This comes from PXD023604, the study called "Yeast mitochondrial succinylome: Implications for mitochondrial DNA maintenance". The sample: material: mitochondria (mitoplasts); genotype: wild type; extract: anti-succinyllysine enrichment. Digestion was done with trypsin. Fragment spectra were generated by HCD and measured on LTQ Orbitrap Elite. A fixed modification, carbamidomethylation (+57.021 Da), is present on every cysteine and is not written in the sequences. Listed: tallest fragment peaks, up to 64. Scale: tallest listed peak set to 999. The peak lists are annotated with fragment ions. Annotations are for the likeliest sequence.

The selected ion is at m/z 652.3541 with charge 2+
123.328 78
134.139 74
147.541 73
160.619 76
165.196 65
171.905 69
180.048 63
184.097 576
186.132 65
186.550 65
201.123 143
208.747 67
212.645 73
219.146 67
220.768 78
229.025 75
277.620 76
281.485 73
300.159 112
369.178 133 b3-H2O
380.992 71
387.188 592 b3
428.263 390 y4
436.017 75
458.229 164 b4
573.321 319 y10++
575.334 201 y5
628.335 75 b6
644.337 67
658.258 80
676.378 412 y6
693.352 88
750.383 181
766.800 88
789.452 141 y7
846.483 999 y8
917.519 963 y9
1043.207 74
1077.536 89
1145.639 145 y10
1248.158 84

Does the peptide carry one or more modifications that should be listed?
Yep: succinylation on K3.

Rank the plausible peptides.
SAK(succ)AGLTFPVGR
Certainty: firm, 99%

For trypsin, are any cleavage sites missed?
No.